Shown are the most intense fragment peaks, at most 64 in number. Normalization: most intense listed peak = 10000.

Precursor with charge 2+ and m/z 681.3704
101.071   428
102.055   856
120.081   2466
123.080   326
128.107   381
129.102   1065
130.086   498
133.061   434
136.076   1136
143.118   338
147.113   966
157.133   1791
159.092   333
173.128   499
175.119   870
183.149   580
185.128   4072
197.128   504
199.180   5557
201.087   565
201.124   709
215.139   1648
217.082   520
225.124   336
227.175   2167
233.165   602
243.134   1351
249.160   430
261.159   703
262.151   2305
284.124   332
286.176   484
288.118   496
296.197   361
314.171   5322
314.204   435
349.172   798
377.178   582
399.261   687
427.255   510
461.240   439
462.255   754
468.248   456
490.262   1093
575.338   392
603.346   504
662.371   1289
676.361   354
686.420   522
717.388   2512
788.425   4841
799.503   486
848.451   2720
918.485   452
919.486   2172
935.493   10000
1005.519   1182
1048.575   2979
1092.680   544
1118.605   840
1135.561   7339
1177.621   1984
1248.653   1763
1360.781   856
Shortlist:
#1 LAEIFANIIDSR - fairly confident, 90%
Modified residues: none; Elemental formula: C61H100N16O19; Theoretical neutral mass: 1360.7351 Da; Mass error: -6.5 ppm; Matched intensity: 65%; Bonds covered: 11 of 11; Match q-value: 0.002; Neutral mass: 1360.726 Da; Order not shown by the fragments: none
Interpreted peaks:
- y1 +R, 175.119
- y2 +S, 262.151
- y3 +D, 377.178
- y4 +I, 490.262
- y5 +I, 603.346
- y6 +N, 717.388
- y7 +A, 788.425
- y8 +F, 935.493
- y8^2+, 468.248
- y9 +I, 1048.575
- y10 +E, 1177.621
- y11 +A, 1248.653
- b2 +LA, 185.128
- b3 +E, 314.171
- b4 +I, 427.255
- a2, 157.133
- a3, 286.176
- a4, 399.261
- int(II-CO), 199.180
- int(AE), 201.087
- int(EI-CO), 215.139
- int(EI-H2O), 225.124
- int(II), 227.175
- int(IF-CO), 233.165
- int(EI), 243.134
- int(IF), 261.159
- int(AEIF), 461.240
- immonium E, 102.055
- immonium F, 120.081

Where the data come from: Sample source (organism): Nicotiana benthamiana. Sample conditions: material: leaf nuclear fractions and isolated Cajal bodies; extract: fluorescence-activated sorted nuclei and particles, crosslink reversed; method: label-free, Orbitrap Exploris 480, top20 HCD; pooled peak list. Proteolysis: trypsin. The peak lists were processed by MaxQuant, which moves fragments of known charge to their 1+ m/z.